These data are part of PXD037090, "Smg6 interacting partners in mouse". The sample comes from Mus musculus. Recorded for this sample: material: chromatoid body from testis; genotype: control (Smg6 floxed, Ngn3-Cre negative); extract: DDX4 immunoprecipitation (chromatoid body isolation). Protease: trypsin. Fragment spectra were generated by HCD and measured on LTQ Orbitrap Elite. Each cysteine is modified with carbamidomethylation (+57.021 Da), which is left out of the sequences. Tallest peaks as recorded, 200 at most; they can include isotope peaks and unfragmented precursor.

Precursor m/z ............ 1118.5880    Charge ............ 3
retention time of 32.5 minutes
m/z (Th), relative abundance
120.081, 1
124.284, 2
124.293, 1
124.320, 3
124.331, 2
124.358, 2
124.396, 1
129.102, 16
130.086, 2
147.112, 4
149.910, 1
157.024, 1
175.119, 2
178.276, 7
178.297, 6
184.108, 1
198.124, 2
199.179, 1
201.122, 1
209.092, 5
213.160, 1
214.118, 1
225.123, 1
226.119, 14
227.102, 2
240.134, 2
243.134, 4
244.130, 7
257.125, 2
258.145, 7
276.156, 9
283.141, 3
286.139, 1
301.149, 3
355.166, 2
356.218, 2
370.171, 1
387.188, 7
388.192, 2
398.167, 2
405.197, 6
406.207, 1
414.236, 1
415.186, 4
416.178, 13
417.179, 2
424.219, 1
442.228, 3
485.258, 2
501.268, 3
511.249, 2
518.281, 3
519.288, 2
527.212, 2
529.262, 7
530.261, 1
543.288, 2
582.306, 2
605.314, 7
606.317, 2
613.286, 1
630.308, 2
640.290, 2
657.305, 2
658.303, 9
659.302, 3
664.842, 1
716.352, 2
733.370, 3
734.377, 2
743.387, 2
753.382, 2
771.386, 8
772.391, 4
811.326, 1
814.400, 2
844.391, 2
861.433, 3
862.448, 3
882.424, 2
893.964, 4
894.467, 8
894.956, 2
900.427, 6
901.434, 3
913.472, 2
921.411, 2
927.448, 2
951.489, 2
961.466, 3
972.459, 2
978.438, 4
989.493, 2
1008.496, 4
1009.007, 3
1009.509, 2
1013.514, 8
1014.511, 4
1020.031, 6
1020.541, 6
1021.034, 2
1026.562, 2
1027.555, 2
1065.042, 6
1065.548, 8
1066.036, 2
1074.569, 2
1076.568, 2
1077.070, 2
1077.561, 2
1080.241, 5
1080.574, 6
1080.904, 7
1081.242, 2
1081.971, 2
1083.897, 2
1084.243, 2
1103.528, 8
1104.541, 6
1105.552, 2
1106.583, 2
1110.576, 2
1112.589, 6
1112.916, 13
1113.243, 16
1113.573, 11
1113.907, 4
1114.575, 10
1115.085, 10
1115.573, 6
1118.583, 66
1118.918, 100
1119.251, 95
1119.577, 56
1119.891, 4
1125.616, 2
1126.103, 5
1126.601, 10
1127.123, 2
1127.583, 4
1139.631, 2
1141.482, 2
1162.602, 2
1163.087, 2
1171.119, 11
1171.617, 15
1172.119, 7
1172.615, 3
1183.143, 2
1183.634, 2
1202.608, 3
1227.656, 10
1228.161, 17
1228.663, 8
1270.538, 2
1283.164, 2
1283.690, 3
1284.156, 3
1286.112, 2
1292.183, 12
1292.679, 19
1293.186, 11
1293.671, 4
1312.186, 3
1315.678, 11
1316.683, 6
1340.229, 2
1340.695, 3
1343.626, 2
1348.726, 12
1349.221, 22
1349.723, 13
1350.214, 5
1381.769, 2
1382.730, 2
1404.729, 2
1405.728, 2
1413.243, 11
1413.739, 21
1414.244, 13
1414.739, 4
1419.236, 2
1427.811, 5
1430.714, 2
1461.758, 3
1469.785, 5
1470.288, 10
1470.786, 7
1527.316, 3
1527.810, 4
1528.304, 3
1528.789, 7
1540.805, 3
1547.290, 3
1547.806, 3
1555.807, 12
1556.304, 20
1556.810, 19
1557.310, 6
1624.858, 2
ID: DKGDLELEIIVLNDRVTDLVNQQQSLEEK (prob. 99%)
Elemental formula: C143H241N39O53
Calculated monoisotopic mass: 3352.7362 Da
Precursor mass error: +1.8 ppm
Intensity explained: 82%
Bond coverage: 26 of 28
Measured neutral mass: 3352.742 Da
Order not shown by the fragments: R15-T17
Ion assignments: 129.102 is y(1)-18 | 130.086 is y(1)-17 | 147.112 is y(1) | 201.122 is VT internal | 213.160 is IV internal | 214.118 is VN internal | 225.123 is LE-18 internal | 226.119 is b(2)-18 | 227.102 is b(2)-17 | 243.134 is LE internal | 244.130 is b(2) | 257.125 is QQ internal | 258.145 is y(2)-18 | 276.156 is y(2) | 283.141 is b(3)-18 | 286.139 is GDL internal | 301.149 is b(3) | 356.218 is LEL internal | 387.188 is y(3)-18 | 388.192 is y(3)-18 iso1 | 398.167 is b(4)-18 | 405.197 is y(3) | 414.236 is KGDL internal | 416.178 is b(4) | 417.179 is b(4) iso1 | 442.228 is VLND internal | 485.258 is LELE internal | 501.268 is a(5) | 511.249 is b(5)-18 | 518.281 is y(4) | 519.288 is y(4) iso1 | 529.262 is b(5) | 530.261 is b(5) iso1 | 605.314 is y(5) | 606.317 is y(5) iso1 | 630.308 is a(6) | 640.290 is b(6)-18 | 658.303 is b(6) | 659.302 is b(6) iso1 | 716.352 is y(6)-17 | 733.370 is y(6) | 734.377 is y(6) iso1 | 743.387 is a(7) | 753.382 is b(7)-18 | 771.386 is b(7) | 772.391 is b(7) iso1 | 844.391 is y(7)-17 | 861.433 is y(7) | 882.424 is b(8)-18 | 893.964 is y(15)^2 | 894.467 is y(15)^2 iso1 | 900.427 is b(8) | 901.434 is b(8) iso1 | 951.489 is y(16)^2 | 972.459 is y(8)-17 | 989.493 is y(8) | 1008.496 is y(17)^2 | 1013.514 is b(9) | 1014.511 is b(9) iso1 | 1020.031 is b(18)^2 | 1065.042 is y(18)^2 | 1065.548 is y(18)^2 iso1 | 1076.568 is b(19)^2 | 1077.070 is b(19)^2 iso1 | 1080.241 is y(28)^3 | 1080.574 is y(28)^3 iso1 | 1080.904 is y(28)^3 iso2 | 1081.242 is y(28)^3 iso3 | 1103.528 is y(9) | 1104.541 is y(9) iso1 | 1105.552 is y(9) iso2 | 1112.589 is p-18^3 | 1112.916 is p-18^3 iso1 | 1113.243 is p-18^3 iso2 | 1113.573 is p-18^3 iso3 | 1118.583 is p^3 | 1118.918 is p^3 iso1 | 1119.251 is p^3 iso2 | 1119.577 is p^3 iso3 | 1126.103 is b(20)^2 | 1126.601 is b(10) | 1162.602 is y(20)-17^2 | 1171.119 is y(20)^2 | 1171.617 is y(20)^2 iso1 | 1172.119 is y(20)^2 iso2 | 1172.615 is y(20)^2 iso3 | 1183.143 is b(21)^2 | 1202.608 is y(10) | 1227.656 is y(21)^2 | 1228.161 is y(21)^2 iso1 | 1228.663 is y(21)^2 iso2 | 1283.164 is y(22)-18^2 | 1292.183 is y(22)^2 | 1292.679 is y(22)^2 iso1 | 1293.186 is y(22)^2 iso2 | 1315.678 is y(11) | 1316.683 is y(11) iso1 | 1348.726 is y(23)^2 | 1349.221 is y(23)^2 iso1 | 1349.723 is y(23)^2 iso2 | 1350.214 is y(23)^2 iso3 | 1404.729 is y(24)-17^2 | 1413.243 is y(24)^2 | 1413.739 is y(24)^2 iso1 | 1414.244 is y(24)^2 iso2 | 1414.739 is y(24)^2 iso3 | 1430.714 is y(12) | 1469.785 is y(25)^2 | 1470.288 is y(25)^2 iso1 | 1470.786 is y(25)^2 iso2 | 1527.316 is y(26)^2 | 1527.810 is y(26)^2 iso1 | 1528.304 is y(26)^2 iso2 | 1547.290 is y(27)-17^2 | 1555.807 is y(27)^2 | 1556.304 is y(27)^2 iso1 | 1556.810 is y(27)^2 iso2 | 1557.310 is y(27)^2 iso3